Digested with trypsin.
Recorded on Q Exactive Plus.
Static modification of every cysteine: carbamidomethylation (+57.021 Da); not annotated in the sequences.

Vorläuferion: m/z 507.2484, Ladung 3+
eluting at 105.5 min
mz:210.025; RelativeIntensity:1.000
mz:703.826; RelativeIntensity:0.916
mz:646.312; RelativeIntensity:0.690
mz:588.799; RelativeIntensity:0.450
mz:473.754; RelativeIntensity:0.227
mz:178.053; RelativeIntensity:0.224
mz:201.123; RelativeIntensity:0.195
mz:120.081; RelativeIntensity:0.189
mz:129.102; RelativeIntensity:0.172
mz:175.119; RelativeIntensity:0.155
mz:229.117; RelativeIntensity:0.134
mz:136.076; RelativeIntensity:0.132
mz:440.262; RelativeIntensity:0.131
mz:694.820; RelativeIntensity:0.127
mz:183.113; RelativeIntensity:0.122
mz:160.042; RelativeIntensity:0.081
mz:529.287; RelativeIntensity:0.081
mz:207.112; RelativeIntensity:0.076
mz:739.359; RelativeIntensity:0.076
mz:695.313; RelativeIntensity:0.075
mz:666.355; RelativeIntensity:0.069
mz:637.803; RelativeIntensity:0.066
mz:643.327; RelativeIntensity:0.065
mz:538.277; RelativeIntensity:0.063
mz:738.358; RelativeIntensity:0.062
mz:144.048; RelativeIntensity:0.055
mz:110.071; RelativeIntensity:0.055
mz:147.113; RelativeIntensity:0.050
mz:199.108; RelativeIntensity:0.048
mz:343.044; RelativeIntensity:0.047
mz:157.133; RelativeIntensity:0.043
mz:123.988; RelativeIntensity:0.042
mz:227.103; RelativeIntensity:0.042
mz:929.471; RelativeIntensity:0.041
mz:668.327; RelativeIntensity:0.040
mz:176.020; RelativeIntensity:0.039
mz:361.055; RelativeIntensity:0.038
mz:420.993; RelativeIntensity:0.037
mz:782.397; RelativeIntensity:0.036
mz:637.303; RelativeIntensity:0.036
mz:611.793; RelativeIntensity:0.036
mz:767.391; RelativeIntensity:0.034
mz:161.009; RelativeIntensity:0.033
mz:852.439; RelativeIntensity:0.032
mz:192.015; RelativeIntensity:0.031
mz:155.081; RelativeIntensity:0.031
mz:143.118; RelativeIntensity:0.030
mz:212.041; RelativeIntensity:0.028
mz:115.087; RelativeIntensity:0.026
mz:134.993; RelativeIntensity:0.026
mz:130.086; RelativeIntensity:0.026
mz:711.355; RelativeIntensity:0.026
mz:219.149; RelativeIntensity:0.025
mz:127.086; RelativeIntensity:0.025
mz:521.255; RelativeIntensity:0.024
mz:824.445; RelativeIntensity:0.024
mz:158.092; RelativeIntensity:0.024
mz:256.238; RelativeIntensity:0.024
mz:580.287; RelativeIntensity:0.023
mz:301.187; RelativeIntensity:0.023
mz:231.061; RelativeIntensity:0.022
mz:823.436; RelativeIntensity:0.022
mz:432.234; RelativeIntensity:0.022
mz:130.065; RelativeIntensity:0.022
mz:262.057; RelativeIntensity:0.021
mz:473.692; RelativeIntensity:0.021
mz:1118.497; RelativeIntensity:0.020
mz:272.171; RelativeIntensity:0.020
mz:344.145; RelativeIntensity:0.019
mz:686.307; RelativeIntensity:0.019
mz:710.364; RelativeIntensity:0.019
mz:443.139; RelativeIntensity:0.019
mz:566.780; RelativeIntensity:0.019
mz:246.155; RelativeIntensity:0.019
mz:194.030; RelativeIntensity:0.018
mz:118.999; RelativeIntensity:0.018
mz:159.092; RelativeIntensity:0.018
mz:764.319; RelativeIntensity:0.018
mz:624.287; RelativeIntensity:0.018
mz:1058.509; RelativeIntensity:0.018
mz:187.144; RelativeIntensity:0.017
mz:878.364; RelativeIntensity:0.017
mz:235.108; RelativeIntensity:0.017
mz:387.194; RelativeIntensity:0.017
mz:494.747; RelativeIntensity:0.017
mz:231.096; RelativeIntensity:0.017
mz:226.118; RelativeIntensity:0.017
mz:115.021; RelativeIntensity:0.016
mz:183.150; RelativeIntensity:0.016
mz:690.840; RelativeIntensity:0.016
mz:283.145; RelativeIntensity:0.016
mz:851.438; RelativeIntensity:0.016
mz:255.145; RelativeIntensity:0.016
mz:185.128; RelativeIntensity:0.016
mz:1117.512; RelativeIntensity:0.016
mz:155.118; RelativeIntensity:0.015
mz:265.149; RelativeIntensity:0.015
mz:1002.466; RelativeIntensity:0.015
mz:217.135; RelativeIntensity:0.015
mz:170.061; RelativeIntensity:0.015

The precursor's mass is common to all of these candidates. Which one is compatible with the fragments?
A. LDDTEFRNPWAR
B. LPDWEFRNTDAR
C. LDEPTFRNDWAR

Final answer: A, LDDTEFRNPWAR. Per candidate, the matched b and y ions number 13 for A, 6 for B and 7 for C.

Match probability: 0.99
Fragment matches: {"imm(F)": 120.081, "y1-NH3": 158.092, "imm(W)": 159.092, "y1": 175.119, "a2": 201.123, "b2": 229.117, "DD internal": 231.061, "TE internal": 231.096, "y2": 246.155, "y4 2+": 265.149, "b3": 344.145, "y3": 432.234, "y7 2+": 473.754, "y4": 529.287, "y8 2+": 538.277, "y9-NH3 2+": 580.287, "y9 2+": 588.799, "y10-H2O 2+": 637.303, "y5": 643.327, "y10 2+": 646.312, "y11-H2O 2+": 694.820, "y11-NH3 2+": 695.313, "y11 2+": 703.826, "y6-NH3": 782.397, "y7-NH3": 929.471, "y8-NH3": 1058.509}